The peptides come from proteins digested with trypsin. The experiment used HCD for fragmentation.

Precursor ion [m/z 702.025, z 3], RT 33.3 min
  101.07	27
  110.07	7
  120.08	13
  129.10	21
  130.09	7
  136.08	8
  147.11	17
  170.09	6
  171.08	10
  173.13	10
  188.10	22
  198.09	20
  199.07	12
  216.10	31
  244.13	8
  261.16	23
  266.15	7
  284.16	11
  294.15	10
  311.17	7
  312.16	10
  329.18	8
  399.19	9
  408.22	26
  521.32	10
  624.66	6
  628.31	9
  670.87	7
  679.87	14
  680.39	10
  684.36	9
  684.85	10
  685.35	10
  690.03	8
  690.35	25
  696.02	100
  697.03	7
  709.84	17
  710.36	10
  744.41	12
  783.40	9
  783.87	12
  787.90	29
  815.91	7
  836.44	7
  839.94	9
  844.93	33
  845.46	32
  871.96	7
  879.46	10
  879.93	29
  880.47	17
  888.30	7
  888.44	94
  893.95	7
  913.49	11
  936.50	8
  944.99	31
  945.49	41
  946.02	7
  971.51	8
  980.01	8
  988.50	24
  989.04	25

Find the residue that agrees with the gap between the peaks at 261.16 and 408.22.
Peak-to-peak difference 147.06; matches phenylalanine (F), residue mass 147.07.

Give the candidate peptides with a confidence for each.
QSISNSESGPRGVHFIFNK (confidence 99%)

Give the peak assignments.
101.07: a1
110.07: imm H
120.08: imm F
129.10: y1-H2O
130.09: y1-NH3
147.11: y1
188.10: a2
198.09: b2-H2O
199.07: b2-NH3
216.10: b2
244.13: y2-NH3
261.16: y2
311.17: b3-H2O
312.16: b3-NH3
329.18: b3
399.19: b4-NH3
408.22: y3
670.87: y12-H2O²⁺
679.87: y12²⁺
696.02: p-H2O³⁺
709.84: b14-H2O²⁺
783.87: b15-NH3²⁺
787.90: y14²⁺
844.93: y15²⁺
879.93: y16-NH3²⁺
888.44: y16²⁺
944.99: y17²⁺
945.49: y17²⁺ isotope
988.50: y18²⁺

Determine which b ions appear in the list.
b2 and b3.

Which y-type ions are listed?
y1, y2, y3, y12, y14, y15, y16, y17 and y18.